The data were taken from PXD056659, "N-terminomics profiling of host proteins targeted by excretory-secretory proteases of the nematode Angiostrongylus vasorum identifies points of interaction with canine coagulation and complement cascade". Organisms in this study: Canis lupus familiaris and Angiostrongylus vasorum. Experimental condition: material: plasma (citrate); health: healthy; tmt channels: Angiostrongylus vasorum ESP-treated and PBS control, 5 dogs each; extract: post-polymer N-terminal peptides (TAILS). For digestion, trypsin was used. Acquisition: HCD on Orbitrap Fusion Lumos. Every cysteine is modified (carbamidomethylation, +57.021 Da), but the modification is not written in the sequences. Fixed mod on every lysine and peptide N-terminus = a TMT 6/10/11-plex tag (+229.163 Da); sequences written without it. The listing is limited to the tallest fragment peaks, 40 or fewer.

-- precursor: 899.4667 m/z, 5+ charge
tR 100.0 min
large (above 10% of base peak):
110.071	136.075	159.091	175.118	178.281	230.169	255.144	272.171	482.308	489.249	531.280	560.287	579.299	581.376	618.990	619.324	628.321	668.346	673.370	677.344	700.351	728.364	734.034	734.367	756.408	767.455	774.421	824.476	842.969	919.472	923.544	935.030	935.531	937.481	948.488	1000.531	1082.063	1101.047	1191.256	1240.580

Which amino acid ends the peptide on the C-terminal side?
It is arginine (R).

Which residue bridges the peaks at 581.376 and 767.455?
A residue mass of 186.079, that of tryptophan (W), matches the observed gap of 186.079.

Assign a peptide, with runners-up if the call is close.
SGDAITYHCKSGFFSTIYGNKATCTDVGWVPLPR (99%)

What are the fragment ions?
  110.071 imm(H)
  136.075 imm(Y)
  159.091 imm(W)
  175.118 y1+
  230.169 whole tag
  255.144 y2-NH3+
  272.171 y2+
  482.308 y4+
  489.249 b3+
  531.280 b10+++
  560.287 b4+
  579.299 b12+++
  581.376 y5+
  628.321 b13+++
  673.370 b5+
  677.344 b14+++
  756.408 b6-H2O+
  767.455 y6+
  774.421 b6+
  824.476 y7+
  919.472 b7-H2O+
  923.544 y8+
  937.481 b7+
  1000.531 y16++
  1082.063 y17++
  1101.047 b16-NH3++

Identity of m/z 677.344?
The m/z 677.344 peak is b14+++, meaning the first 14 residues (SGDAITYHCKSGFF), charge 3+.

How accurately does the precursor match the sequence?
The theoretical value, m/z 899.4656, yields a relative error of +1.2 ppm.

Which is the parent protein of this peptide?
Complement factor H (CFH, A0A8C0S2A6, Canis lupus), residues 286 to 319.

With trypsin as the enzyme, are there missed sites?
Missed cleavages: 2; C-terminal to K10 and K21.